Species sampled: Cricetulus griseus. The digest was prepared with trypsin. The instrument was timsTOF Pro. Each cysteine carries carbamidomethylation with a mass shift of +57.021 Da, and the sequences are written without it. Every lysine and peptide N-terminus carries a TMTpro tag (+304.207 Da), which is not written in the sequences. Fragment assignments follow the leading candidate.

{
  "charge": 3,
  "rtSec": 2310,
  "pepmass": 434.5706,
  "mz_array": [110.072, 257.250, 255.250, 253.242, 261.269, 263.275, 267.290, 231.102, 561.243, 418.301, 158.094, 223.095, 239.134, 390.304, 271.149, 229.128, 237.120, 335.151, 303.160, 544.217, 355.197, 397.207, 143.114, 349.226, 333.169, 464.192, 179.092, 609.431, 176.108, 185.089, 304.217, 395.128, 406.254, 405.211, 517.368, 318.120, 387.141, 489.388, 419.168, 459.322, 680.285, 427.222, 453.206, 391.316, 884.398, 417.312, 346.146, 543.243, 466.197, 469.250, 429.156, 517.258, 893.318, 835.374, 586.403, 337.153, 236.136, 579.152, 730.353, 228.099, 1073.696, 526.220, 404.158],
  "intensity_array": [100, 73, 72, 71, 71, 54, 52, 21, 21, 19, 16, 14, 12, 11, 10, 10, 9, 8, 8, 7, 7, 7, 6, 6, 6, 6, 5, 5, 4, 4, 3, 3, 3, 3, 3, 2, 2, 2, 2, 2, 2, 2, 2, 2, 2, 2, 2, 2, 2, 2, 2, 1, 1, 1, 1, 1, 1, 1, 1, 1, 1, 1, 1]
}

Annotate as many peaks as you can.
[(335.151, "y2+ +CR"), (464.192, "y3+ +E"), (561.243, "y4+ +P"), (884.398, "y7+ +VSH"), (418.301, "b1+ +L"), (517.368, "b2+ +V"), (158.094, "y1-NH3+"), (318.120, "y2-NH3+"), (543.243, "y4-H2O+"), (544.217, "y4-NH3+"), (680.285, "y5-H2O+"), (390.304, "a1+"), (110.072, "immonium H")]

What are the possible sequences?
LVSHPECR
Confidence: near certain, 99%
Runners-up: none in contention